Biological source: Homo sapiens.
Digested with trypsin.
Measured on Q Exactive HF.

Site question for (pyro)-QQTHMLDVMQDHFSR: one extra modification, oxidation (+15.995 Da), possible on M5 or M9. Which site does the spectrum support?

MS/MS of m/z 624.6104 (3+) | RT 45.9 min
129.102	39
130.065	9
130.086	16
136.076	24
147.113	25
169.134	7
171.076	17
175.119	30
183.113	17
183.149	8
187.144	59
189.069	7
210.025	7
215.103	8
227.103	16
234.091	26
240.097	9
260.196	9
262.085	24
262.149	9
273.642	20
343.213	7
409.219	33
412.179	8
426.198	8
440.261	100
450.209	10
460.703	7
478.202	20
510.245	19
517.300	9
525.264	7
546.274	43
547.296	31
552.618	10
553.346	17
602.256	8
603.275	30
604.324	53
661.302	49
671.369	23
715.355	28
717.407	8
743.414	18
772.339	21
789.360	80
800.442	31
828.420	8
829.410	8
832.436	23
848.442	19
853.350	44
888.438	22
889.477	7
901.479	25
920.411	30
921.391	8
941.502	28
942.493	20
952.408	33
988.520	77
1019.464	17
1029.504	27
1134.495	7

The modification resides on M5; written in full, (pyro)-QQTHM(ox)LDVMQDHFSR. b7 at 853.350, y7 at 920.411 and b8 at 952.408: consistent with M5, not with M9.

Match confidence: confident
Assignments: 175.12 y1, 262.15 y2, 409.22 y3, 546.27 y4, 273.64 y4^2, 661.30 y5, 789.36 y6, 920.41 y7, 460.70 y7^2, 1019.46 y8, 510.25 y8^2, 1134.50 y9, 240.10 b2, 478.20 b4, 853.35 b7, 952.41 b8, 772.34 y6-NH3, 450.21 a4, 603.28 precursor-CH4SO^3